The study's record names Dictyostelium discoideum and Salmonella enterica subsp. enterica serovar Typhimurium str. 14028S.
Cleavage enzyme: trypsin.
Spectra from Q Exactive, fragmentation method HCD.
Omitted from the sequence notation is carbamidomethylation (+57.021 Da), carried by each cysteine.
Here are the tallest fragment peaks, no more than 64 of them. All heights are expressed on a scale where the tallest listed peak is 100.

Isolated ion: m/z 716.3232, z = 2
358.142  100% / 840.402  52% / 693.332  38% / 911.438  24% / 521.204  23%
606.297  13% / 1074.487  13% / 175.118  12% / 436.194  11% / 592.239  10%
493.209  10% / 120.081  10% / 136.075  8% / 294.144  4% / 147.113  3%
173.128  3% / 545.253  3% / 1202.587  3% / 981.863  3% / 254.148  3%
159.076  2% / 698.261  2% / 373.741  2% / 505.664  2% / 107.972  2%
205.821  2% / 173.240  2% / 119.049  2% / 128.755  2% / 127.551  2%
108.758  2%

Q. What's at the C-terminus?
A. Arginine, written R.

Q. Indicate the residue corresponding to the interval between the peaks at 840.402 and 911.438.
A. The gap amounts to 71.036; the matching residue is alanine (A) at residue mass 71.037.

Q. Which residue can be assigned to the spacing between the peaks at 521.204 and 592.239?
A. Delta = 71.035; match: alanine (A) (residue mass 71.037).

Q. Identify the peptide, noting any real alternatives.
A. [Gln->pyro-Glu]-QVM[Oxidation]YAFSGICTR (almost certain)

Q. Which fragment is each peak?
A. 120.081: immonium F, 136.075: immonium Y, 175.118: y1, 294.144: b3-CH4SO, 358.142: b3, 436.194: y3, 493.209: a4, 521.204: b4, 592.239: b5, 606.297: y5, 693.332: y6, 840.402: y7, 911.438: y8, 1074.487: y9

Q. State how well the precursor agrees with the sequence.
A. The calculated m/z is 716.3234, so the error is -0.3 ppm.

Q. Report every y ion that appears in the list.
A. y1, y3, y5, y6, y7, y8 and y9.

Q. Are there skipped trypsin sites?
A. None present.